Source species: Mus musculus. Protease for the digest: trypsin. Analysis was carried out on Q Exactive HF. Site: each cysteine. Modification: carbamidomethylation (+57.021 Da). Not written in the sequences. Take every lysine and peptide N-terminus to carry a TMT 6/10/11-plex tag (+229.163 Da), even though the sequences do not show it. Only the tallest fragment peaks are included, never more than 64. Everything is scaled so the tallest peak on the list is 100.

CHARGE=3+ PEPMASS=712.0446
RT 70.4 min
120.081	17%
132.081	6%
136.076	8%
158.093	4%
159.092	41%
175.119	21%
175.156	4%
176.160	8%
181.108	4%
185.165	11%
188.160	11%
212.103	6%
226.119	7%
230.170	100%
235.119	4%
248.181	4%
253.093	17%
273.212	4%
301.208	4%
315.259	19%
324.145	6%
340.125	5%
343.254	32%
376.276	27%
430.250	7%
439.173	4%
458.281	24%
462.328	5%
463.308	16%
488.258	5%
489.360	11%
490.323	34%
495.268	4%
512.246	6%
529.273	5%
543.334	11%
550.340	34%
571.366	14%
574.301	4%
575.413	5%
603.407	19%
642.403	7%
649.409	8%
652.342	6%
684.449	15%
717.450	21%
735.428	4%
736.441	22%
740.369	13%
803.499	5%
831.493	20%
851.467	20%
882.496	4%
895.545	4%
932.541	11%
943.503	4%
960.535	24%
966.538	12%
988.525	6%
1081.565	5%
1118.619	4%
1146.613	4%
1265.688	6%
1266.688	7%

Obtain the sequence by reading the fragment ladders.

The precursor ion (m/z 712.0446, charge 3+) has a neutral mass of 2133.112 Da.

Stepping through the y ions from the C-terminus, beginning from water plus a proton (19.018):
y1 376.276: +357.258 = K(+229.16)
y2 463.308: +87.032 = S
y3 550.340: +87.032 = S
y4 649.409: +99.069 = V
y5 736.441: +87.032 = S
y6 851.467: +115.026 = D
y7 988.525: +137.058 = H
The gap from the last y ion to the whole peptide (MH+) is 1145.59, which corresponds to residues not identified by this step

b series, reading in from the N-terminus, initial value a proton (1.007):
b1 343.254: +342.247 = L/I with the terminal +229.16
b2 490.323: +147.069 = F
b3 603.407: +113.084 = L/I
b4 717.450: +114.043 = N
b5 831.493: +114.043 = N
b6 960.535: +129.042 = E
b7 1146.613: +186.078 = W

The matching peptide is IFINNEWHDSVSSK; 2133.126 Da is its calculated mass. The masses do not tell L from I, so that choice is not read from the ladders.

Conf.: fairly confident, 90%
Marked peaks: immonium F at 120.081 | immonium W at 159.092 | cleaved tag at 230.170 | internal-HD at 253.093 | a1+ at 315.259 | internal-WH at 324.145 | internal-HDS at 340.125 | b1+ at 343.254 | y1+ at 376.276 | internal-WHD at 439.173 | a2+ at 462.328 | y2+ at 463.308 | b2+ at 490.323 | y3+ at 550.340 | a3+ at 575.413 | b3+ at 603.407 | y4+ at 649.409 | b4+ at 717.450 | y5+ at 736.441 | a5+ at 803.499 | b5+ at 831.493 | y6+ at 851.467 | a6+ at 932.541 | b6-NH3+ at 943.503 | b6+ at 960.535 | y7+ at 988.525 | a7+ at 1118.619 | b7+ at 1146.613